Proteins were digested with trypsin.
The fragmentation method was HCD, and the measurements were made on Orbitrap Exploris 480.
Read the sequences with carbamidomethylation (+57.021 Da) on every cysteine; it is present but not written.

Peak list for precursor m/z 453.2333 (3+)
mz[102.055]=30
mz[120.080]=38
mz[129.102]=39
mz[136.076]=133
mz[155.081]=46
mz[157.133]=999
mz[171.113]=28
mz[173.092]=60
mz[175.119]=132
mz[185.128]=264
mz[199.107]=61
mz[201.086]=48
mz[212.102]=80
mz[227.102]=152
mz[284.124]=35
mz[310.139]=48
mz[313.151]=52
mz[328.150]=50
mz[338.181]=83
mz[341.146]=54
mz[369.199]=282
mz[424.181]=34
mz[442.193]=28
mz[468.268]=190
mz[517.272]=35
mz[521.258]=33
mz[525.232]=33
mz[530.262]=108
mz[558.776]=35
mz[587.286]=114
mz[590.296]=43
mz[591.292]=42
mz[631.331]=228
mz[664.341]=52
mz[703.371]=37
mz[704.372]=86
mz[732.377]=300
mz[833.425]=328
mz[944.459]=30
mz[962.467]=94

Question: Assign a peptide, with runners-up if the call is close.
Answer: {"ALGGPETTYVGHR": 0.99}

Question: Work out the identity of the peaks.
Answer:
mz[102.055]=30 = imm E
mz[120.080]=38 = ?
mz[129.102]=39 = ?
mz[136.076]=133 = imm Y
mz[155.081]=46 = GP internal
mz[157.133]=999 = a_2
mz[171.113]=28 = LG internal
mz[173.092]=60 = ?
mz[175.119]=132 = y_1
mz[185.128]=264 = b_2
mz[199.107]=61 = PE-CO internal
mz[201.086]=48 = ?
mz[212.102]=80 = GGP internal
mz[227.102]=152 = PE internal
mz[284.124]=35 = GPE internal
mz[310.139]=48 = PET-H2O internal
mz[313.151]=52 = ?
mz[328.150]=50 = PET internal
mz[338.181]=83 = ?
mz[341.146]=54 = GGPE internal
mz[369.199]=282 = y_3
mz[424.181]=34 = ?
mz[442.193]=28 = ?
mz[468.268]=190 = y_4
mz[517.272]=35 = ?
mz[521.258]=33 = y_9-H2O++
mz[525.232]=33 = ?
mz[530.262]=108 = y_9++
mz[558.776]=35 = y_10++
mz[587.286]=114 = y_11++
mz[590.296]=43 = ?
mz[591.292]=42 = ?
mz[631.331]=228 = y_5
mz[664.341]=52 = ?
mz[703.371]=37 = ?
mz[704.372]=86 = ?
mz[732.377]=300 = y_6
mz[833.425]=328 = y_7
mz[944.459]=30 = y_8-H2O
mz[962.467]=94 = y_8

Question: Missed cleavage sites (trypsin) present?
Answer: No missed cleavages.

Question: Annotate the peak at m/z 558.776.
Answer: The peak at m/z 558.776 is the ion y_10++, which here means the last 10 residues (GPETTYVGHR), charge 2+.

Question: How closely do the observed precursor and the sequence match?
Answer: The expected m/z is 453.2335, making the error -0.4 ppm.

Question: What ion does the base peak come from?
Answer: Ion: a_2. m/z: 157.133. Corresponds to the first 2 residues (AL), charge 1+, minus CO.